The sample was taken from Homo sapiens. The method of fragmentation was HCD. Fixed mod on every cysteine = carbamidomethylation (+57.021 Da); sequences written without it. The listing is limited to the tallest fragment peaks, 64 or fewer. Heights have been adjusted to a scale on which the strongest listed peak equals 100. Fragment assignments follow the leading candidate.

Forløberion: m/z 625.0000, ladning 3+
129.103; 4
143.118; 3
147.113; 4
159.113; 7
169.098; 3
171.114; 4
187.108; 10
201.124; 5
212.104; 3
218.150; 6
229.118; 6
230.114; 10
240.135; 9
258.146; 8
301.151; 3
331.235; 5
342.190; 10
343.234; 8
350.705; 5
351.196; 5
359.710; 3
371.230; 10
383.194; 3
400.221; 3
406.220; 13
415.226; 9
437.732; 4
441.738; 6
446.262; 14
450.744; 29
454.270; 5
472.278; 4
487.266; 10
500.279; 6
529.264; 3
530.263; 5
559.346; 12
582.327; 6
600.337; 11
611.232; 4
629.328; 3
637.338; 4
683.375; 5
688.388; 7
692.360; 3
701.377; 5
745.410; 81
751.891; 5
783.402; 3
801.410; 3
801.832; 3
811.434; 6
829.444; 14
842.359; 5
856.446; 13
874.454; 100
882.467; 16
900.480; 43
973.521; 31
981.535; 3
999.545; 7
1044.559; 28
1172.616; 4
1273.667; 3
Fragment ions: 129.103 y1-H2O; 143.118 int AV-CO; 147.113 y1; 159.113 a2; 169.098 b2-H2O; 171.114 int AV; 187.108 b2; 201.124 y2-NH3; 212.104 int TQ-H2O; 218.150 y2; 229.118 int VE; 230.114 int TQ; 240.135 b3-H2O; 258.146 b3; 301.151 int TQA; 331.235 y3; 343.234 a4; 371.230 b4; 400.221 int TQAV; 437.732 y8²⁺; 446.262 y4; 454.270 b5-H2O; 472.278 b5; 487.266 y9²⁺; 559.346 y5; 582.327 b6-H2O; 600.337 b6; 637.338 y12²⁺; 683.375 b7-H2O; 688.388 y6; 692.360 y13-H2O²⁺; 745.410 y7; 751.891 y14²⁺; 811.434 b8-H2O; 829.444 b8; 856.446 y8-H2O; 874.454 y8; 882.467 b9-H2O; 900.480 b9; 973.521 y9; 981.535 b10-H2O; 999.545 b10; 1044.559 y10; 1172.616 y11; 1273.667 y12
Sequence: VSALTQTQAVEGEIDLAK - 0.99
Mods: none | Molecular formula: C80H137N21O30 | Precursor mass error: -3.1 ppm | Share of listed intensity explained: 82% | Bonds covered: 16 of 17 | Source protein: DNA replication licensing factor MCM5 (MCM5, P33992) | Location: 541-558 | Species: Homo sapiens | Neutral mass: 1871.978 Da